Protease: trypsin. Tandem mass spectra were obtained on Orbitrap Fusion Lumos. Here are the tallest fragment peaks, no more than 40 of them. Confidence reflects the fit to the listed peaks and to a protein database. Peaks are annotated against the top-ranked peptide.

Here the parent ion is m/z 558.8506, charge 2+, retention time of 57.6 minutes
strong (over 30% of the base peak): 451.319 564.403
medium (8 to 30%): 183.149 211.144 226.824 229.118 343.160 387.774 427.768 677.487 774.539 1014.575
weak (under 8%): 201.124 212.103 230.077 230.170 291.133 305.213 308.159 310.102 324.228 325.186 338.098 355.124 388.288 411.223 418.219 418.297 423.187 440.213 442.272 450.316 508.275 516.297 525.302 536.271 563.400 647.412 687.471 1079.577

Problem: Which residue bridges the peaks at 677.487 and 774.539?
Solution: Spacing 97.052 -> proline (P), residue mass 97.053.

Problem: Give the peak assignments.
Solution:
ion	m/z
y1+	451.32
y2+	564.40
y3+	677.49
y4+	774.54
y4++	387.77
b2+	229.12
b3+	343.16
b4+	440.21
b4-NH3+	423.19
b5-NH3+	536.27
a2+	201.12
int(PI-CO)	183.15
int(PI)	211.14
int(NP)	212.10
int(DN)	230.08
int(PIL)	324.23
int(NPI)	325.19
tag ion	305.21

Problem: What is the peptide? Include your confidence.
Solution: LDNPILK(tmtpro), 98%

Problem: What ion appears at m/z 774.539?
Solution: Peak m/z 774.539 -> y4+: the last 4 residues (PILK), charge 1+.